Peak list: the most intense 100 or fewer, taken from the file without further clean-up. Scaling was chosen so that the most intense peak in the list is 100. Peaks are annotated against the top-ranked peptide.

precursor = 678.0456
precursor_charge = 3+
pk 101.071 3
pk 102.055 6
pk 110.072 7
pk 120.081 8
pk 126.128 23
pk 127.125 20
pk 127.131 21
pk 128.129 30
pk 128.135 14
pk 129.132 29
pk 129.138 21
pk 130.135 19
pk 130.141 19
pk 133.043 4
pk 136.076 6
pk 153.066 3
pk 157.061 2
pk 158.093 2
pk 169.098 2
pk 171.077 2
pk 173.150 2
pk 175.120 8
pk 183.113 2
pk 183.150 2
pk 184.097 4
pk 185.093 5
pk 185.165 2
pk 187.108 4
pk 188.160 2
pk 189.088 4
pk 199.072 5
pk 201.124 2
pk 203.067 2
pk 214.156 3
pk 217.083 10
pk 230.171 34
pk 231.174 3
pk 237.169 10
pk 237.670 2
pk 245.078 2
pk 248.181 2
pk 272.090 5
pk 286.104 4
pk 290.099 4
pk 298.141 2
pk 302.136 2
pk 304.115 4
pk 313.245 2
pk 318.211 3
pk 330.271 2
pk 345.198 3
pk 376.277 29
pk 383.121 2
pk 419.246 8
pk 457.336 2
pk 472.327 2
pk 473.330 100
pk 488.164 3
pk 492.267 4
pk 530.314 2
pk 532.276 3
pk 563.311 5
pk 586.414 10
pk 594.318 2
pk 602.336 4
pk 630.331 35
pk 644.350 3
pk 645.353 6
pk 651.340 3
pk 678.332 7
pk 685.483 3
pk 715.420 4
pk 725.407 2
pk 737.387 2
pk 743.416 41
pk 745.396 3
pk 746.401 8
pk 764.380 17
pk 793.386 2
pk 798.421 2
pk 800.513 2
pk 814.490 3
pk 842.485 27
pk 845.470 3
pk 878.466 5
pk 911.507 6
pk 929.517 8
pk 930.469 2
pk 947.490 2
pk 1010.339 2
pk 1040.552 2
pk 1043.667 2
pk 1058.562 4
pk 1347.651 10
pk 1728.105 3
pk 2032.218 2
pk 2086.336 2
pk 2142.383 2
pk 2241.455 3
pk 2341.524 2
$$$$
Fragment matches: 102.055 -> imm E; 126.128 -> reporter; 127.125 -> reporter; 127.131 -> reporter; 128.129 -> reporter; 128.135 -> reporter; 129.132 -> reporter; 129.138 -> reporter; 130.135 -> reporter; 130.141 -> reporter; 169.098 -> internal-VS-H2O; 187.108 -> internal-VS; 189.088 -> internal-SE-CO; 199.072 -> internal-SE-H2O; 203.067 -> internal-SD; 217.083 -> internal-SE; 230.171 -> intact tag; 231.174 -> intact tag isotope; 237.169 -> y2++; 237.670 -> y2++ isotope; 272.090 -> internal-SSD-H2O; 286.104 -> internal-SES-H2O; 290.099 -> internal-SSD; 302.136 -> internal-SDV; 304.115 -> internal-SES; 345.198 -> b1; 376.277 -> y1; 473.330 -> y2; 586.414 -> y3; 602.336 -> a3; 630.331 -> b3; 685.483 -> y4; 715.420 -> a4; 725.407 -> b4-H2O; 743.416 -> b4; 800.513 -> y5; 814.490 -> a5; 842.485 -> b5; 911.507 -> b6-H2O; 929.517 -> b6; 1040.552 -> b7-H2O; 1058.562 -> b7; 1347.651 -> b10
Candidate: [TMT6plex]-DGK[Succinyl]LVSESSDVLPK[TMT6plex]
P(correct): 90%
PTMs: a TMT 6/10/11-plex tag on the N-terminus, succinylation on K3 and a TMT 6/10/11-plex tag on K14 | Theoretical neutral mass: 2031.1141 Da | Bond coverage: 11 of 13 | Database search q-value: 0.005 | Protein match: Keratin, type II cytoskeletal 8 (KRT8, P05787) | Species: Homo sapiens

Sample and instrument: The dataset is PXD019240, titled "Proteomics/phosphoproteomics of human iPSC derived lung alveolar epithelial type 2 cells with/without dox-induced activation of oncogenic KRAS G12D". Organism: Homo sapiens. Sample conditions: strain: iPSC line with NKX2-1 GFP and SFTPC tdTomato reporters; material: iPSC-derived alveolar epithelial type 2 cells; genotype: doxycycline-inducible KRAS G12D in AAVS1; extract: whole proteome; tmt mix: doxycycline vs vehicle. The protease here was trypsin. Spectrometer: Q Exactive HF-X. Fragment peaks have been charge-reduced to 1+ wherever their charge could be determined.